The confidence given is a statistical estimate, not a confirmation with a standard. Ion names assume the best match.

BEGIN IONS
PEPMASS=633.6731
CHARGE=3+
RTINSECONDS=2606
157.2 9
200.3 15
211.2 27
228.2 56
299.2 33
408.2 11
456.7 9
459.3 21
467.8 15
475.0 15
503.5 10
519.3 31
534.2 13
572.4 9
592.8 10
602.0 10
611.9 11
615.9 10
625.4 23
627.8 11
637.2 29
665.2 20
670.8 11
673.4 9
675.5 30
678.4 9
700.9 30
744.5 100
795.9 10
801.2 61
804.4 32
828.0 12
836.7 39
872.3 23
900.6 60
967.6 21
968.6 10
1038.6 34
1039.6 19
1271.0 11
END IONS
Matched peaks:
459.3,y(4)
637.2,y(12)++
700.9,y(13)++
467.8,y(13)+++
744.5,y(14)++
801.2,y(15)++
836.7,y(16)++
872.3,y(17)++
900.6,y(18)++
157.2,b(2)
228.2,b(3)
299.2,b(4)
200.3,a(3)
Peptide matches:
* VGAALSQGSIRVEGDVGQR - highly likely, 90%
Molecular formula: C78H135N27O28
Error: +0.3 ppm
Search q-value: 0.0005
Source protein: Formylmethanofuran dehydrogenase subunit C (Mext_1824, A0ABF7PFK3)
Location: 72-90
Observed mass: 1897.997 Da

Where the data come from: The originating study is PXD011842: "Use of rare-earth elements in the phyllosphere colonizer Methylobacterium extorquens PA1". Derived from Methylorubrum extorquens PA1. Experimental condition: strain: PA1; material: bacterial cells. Proteins were subjected to digestion with trypsin. Mass spectrometer: Orbitrap Fusion. Fragmentation method: HCD. Low-resolution MS/MS; allow 0.5 m/z on fragment masses.